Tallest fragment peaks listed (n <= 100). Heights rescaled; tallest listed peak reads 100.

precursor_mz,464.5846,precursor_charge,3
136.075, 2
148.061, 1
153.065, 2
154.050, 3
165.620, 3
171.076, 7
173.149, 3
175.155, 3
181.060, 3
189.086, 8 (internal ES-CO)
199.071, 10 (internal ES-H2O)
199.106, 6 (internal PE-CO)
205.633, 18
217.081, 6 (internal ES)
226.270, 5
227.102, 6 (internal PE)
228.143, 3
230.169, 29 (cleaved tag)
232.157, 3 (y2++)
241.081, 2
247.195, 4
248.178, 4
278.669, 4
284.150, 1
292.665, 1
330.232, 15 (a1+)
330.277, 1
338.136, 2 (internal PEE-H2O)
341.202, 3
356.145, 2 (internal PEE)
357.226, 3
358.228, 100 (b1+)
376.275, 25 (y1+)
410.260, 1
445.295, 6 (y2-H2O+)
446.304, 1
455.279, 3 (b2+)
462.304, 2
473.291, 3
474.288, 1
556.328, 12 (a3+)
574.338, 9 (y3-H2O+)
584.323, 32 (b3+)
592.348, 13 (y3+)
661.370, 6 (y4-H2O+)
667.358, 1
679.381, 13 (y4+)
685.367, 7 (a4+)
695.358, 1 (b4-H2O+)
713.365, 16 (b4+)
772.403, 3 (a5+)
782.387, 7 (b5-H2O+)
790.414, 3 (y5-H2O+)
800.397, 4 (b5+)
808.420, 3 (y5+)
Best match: [TMT6plex]-QPEESESK[TMT6plex]
Match confidence: confident, 99%
PTMs: a TMT 6/10/11-plex tag on the N-terminus and a TMT 6/10/11-plex tag on K8
Calculated monoisotopic mass: 1390.7346 Da
Precursor mass error: -1.9 ppm
Bond coverage: 7 of 7
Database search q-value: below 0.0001
Protein: Protein SON (SON, P18583)
Residues: 132-139
Taxon: Homo sapiens
Observed mass: 1390.732 Da

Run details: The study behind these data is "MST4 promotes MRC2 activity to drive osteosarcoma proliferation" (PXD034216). In terms of species, the sample is from Homo sapiens. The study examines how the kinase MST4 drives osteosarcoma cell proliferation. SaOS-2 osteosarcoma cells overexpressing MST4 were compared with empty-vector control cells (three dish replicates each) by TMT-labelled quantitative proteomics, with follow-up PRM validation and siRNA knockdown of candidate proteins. Sample details: strain: SaOS-2; material: osteosarcoma cells; tmt mix: MST4 overexpression and empty vector control, three replicates each. Enzyme used for proteolysis: trypsin. How were the spectra acquired? On Orbitrap Fusion, using HCD.